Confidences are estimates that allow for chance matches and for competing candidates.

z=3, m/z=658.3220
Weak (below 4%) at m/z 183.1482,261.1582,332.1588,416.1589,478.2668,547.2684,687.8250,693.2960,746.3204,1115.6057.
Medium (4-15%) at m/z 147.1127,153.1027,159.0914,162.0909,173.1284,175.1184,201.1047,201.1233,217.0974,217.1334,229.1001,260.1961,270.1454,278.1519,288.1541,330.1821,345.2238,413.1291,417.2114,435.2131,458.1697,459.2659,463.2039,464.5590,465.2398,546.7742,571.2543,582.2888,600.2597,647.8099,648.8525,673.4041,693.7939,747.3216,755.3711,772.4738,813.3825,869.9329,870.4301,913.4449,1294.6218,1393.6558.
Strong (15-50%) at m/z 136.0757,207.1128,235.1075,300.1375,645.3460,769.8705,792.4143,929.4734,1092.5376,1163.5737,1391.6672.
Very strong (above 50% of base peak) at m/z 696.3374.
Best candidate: FSLSFPMAYHFWNGIR
Confidence: 99%
Formula: C96H129N23O21S
Calculated monoisotopic mass: 1971.9454 Da
Precursor error: -0.6 ppm
Cleavages seen: 14 of 15
Protein match: Succinate dehydrogenase cytochrome b560 subunit, mitochondrial (PSYICH_LOCUS14747, A0A9P0D929)
Location: 120-135
Species: Psylliodes chrysocephalus
Order not shown by the fragments: G14-I15
Peaks accounted for:
| m/z | ion |
|---|---|
| 696.3374 | y11²⁺ |
| 207.1128 | a2 |
| 929.4734 | y7 |
| 235.1075 | b2 |
| 792.4143 | y6 |
| 1391.6672 | y11 |
| 1092.5376 | y8 |
| 769.8705 | y12²⁺ |
| 300.1375 | int PMA |
| 1163.5737 | y9 |
| 645.3460 | y5 |
| 136.0757 | immonium Y |
| 582.2888 | b5 |
| 647.8099 | y10²⁺ |
| 173.1284 | int SL-CO |
| 201.1233 | int SL |
| 813.3825 | y13²⁺ |
| 330.1821 | b3-H2O |
| 229.1001 | int PM |
| 217.0974 | b2-H2O |
| 465.2398 | y7²⁺ |
| 417.2114 | b4-H2O |
| 870.4301 | y14²⁺ isotope |
| 1294.6218 | y10 |
| 201.1047 | int PM-CO |
| 459.2659 | y4 |
| 175.1184 | y1 |
| 270.1454 | int SLS-H2O |
| 463.2039 | int SFPM |
| 600.2597 | int PMAYH |
| 288.1541 | int SLS |
| 869.9329 | y14²⁺ |
| 159.0914 | immonium W |
| 546.7742 | y8²⁺ |
| 345.2238 | y3 |
| 913.4449 | y15²⁺ |
| 687.8250 | y11-NH3²⁺ |
| 332.1588 | int SFP |

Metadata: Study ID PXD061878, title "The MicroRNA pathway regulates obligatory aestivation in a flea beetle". The material is from Psylliodes chrysocephalus. The sample: material: whole body, adult females (pool of 4). Digestion of the proteins employed trypsin. Fragmentation was carried out by HCD, with Q Exactive as the instrument.